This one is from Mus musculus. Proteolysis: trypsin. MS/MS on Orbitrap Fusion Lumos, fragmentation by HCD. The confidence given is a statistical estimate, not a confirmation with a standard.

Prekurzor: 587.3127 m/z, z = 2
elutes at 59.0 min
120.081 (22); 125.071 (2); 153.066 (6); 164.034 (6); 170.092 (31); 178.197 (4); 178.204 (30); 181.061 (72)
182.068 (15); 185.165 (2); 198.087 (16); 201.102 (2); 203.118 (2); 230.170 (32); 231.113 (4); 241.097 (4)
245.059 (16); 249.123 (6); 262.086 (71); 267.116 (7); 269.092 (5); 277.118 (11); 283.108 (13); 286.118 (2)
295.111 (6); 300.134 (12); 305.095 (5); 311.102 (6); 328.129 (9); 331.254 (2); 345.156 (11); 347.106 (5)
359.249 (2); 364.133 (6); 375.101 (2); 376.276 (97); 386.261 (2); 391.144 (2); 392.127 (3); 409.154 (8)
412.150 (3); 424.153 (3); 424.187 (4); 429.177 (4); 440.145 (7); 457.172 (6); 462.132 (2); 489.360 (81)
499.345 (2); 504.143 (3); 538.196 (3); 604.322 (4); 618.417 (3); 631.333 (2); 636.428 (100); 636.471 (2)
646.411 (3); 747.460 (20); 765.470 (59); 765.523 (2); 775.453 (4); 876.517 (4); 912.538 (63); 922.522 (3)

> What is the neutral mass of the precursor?
That works out to 1172.611 Da: (m/z − 1.00728) × 2.

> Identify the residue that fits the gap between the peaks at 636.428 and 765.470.
A difference of 129.042 is observed; it matches glutamate (E), residue mass 129.043.

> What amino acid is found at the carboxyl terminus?
Lysine (K)

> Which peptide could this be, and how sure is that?
* NM(ox)FEFLK(tmt) 0.99

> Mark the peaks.
120.081	Imm-F
198.087	b2-64
230.170	intact tag
245.059	b2-17
249.123	int(FE-28)
262.086	b2
267.116	int(M(ox)F-28)
277.118	int(FE)
295.111	int(M(ox)F)
345.156	b3-64
359.249	y1-17
376.276	y1
391.144	b3-18
392.127	b3-17
409.154	b3
424.153	int(M(ox)FE)
424.187	int(FEF)
489.360	y2
538.196	b4
618.417	y3-18
636.428	y3
747.460	y4-18
765.470	y4
912.538	y5

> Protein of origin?
7-alpha-hydroxycholest-4-en-3-one 12-alpha-hydroxylase (Cyp8b1, O88962), residues 51 to 57.